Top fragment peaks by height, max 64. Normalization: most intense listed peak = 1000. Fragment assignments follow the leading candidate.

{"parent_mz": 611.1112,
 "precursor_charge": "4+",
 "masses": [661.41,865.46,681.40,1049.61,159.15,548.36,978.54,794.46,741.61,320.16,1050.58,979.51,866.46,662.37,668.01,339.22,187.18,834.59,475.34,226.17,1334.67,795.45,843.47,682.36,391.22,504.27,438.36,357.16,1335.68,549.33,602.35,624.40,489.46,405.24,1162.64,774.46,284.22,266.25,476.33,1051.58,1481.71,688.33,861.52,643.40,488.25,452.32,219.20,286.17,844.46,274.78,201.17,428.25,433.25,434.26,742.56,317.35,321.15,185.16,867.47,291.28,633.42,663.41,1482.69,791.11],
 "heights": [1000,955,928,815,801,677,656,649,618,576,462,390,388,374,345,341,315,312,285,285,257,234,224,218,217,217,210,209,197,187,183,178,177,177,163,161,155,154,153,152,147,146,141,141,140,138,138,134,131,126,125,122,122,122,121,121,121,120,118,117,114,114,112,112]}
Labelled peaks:
- b6, 661.41
- y8, 865.46
- y6, 681.40
- y10, 1049.61
- a2, 159.15
- b5, 548.36
- y9, 978.54
- y7, 794.46
- y14(2+), 741.61
- y10 iso1, 1050.58
- y9 iso1, 979.51
- y8 iso1, 866.46
- b6 iso1, 662.37
- y13(2+), 668.01
- b2, 187.18
- y16(2+), 834.59
- y13, 1334.67
- y7 iso1, 795.45
- b8-18, 843.47
- y6 iso1, 682.36
- y3, 438.36
- y13 iso1, 1335.68
- y5, 624.40
- y11, 1162.64
- b7, 774.46
- y4(2+), 284.22
- y14, 1481.71
- b13-17(2+) or b13-18(2+), 688.33
- b8, 861.52
- b6-18, 643.40
- b5(2+), 274.78
- y8(2+), 433.25
- y2, 291.28
- a6, 633.42
- y14 iso1, 1482.69
- y15(2+), 791.11
ID: SVK(+8)PQILSVFGDIALAIGGEFK(+8)K(+8) (99%)
Modifications: a heavy SILAC label on K3, a heavy SILAC label on K22 and a heavy SILAC label on K23
Molecular formula: C95[13C]18H185N21[15N]6O31
Explained intensity: 72%
Bond coverage: 17 of 22
Protein: Importin subunit beta-1 (KPNB1, Q14974)
Protein positions: 708-730
Organism: Homo sapiens

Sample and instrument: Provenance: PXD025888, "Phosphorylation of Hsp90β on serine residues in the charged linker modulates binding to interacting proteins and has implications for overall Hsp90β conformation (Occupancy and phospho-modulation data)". The sample was sourced from Homo sapiens. The instrument was Orbitrap Fusion. The fragment scans are low resolution (about ±0.5 m/z).